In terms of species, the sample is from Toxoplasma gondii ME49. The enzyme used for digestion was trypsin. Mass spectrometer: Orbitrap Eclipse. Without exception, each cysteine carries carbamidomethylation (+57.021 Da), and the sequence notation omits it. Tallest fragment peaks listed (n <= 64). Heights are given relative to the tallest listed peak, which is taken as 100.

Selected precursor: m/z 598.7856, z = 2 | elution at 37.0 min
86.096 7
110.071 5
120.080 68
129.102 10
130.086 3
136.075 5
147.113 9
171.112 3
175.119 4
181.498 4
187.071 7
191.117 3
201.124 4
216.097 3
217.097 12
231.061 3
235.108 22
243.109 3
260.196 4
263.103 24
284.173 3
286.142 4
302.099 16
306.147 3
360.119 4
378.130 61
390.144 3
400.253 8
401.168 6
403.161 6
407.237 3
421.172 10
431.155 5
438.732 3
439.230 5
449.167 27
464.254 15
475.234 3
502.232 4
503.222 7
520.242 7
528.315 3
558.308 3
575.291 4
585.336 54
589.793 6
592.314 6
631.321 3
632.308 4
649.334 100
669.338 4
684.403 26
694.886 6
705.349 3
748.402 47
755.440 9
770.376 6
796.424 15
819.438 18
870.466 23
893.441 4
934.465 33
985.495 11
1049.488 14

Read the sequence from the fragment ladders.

The precursor appears at m/z 598.7856 with charge 2+; its neutral mass is 1195.557 Da.

y ions read from the C-terminal end; the starting point is water plus a proton (19.018):
y1 147.113: +128.095 = K
y2 260.196: +113.083 = L/I
y3 407.237: +147.041 = M(+15.99)
y4 464.254: +57.017 = G
y5 592.314: +128.060 = Q
y6 649.334: +57.020 = G
y7 748.402: +99.068 = V
y8 819.438: +71.036 = A
y9 934.465: +115.027 = D
y10 1049.488: +115.023 = D
Going from the last y ion to the whole peptide (MH+): 147.08 = F

b-ion series, N-terminus onward, starting at 1.007 (a proton):
b2 263.103: +262.096 = maybe D + F, or M + M; order not shown
b3 378.130: +115.027 = D
b4 449.167: +71.037 = A

Spectrum assigned to FDDAVGQGM[Oxidation]LK (calc. 1195.554 Da). Note that the steps do not separate L from I.

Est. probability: 0.99
Fragment assignments: imm(L/I) 86.096 | imm(F) 120.080 | y1-H2O 129.102 | y1-NH3 130.086 | y1 147.113 | int. AV 171.112 | int. DA 187.071 | int. DD 231.061 | a2 235.108 | int. GQG 243.109 | y2 260.196 | b2 263.103 | int. DAV 286.142 | int. DDA 302.099 | b3-H2O 360.119 | b3 378.130 | int. GQGM[Oxidation] 390.144 | y4-CH4SO 400.253 | int. DDAV 401.168 | y3 407.237 | a4 421.172 | b4-H2O 431.155 | b4 449.167 | y4 464.254 | y5-CH4SO 528.315 | y5-NH3 575.291 | y6-CH4SO 585.336 | y5 592.314 | y6-NH3 632.308 | y6 649.334 | y7-CH4SO 684.403 | y7 748.402 | y8-CH4SO 755.440 | y8 819.438 | y9-CH4SO 870.466 | y9 934.465 | y10-CH4SO 985.495 | y10 1049.488